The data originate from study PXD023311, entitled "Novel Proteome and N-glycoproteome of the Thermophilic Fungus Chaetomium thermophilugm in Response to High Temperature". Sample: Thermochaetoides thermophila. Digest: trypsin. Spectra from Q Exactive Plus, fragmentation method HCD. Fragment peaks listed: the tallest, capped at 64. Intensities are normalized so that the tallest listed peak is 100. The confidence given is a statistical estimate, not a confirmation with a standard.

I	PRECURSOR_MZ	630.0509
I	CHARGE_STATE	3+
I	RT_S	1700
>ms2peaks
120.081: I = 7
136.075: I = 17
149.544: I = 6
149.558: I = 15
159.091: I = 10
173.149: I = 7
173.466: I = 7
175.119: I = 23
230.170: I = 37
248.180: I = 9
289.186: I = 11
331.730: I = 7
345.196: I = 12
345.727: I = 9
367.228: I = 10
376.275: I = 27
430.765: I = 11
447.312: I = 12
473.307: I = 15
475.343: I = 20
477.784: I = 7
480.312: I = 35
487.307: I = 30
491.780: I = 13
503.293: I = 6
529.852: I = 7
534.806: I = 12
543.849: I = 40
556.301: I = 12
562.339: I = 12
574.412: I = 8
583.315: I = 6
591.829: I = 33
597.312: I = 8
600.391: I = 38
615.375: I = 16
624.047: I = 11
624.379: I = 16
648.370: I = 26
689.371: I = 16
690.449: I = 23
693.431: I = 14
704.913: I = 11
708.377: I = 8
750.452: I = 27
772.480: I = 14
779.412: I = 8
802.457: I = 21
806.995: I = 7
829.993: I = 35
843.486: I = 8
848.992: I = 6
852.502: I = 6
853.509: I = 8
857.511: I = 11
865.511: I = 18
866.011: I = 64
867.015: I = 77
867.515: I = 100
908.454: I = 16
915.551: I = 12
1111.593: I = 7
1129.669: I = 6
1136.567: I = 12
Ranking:
1. [TMT6plex]-D[Carbamidomethyl]K[TMT6plex]TLIIWNLTR (tentative)
Fragment ions: immonium W = 159.091; y1 = 175.119; whole tag = 230.170; b3^2 = 430.765; b4^2 = 487.307; y4 = 503.293; b5^2 = 543.849; b6^2 = 600.391; precursor-H2O^3 = 624.047; precursor-NH3^3 = 624.379; y5 = 689.371; b7^2 = 693.431; b8^2 = 750.452; y6 = 802.457; b9^2 = 806.995; b10^2 = 857.511; y9 = 1129.669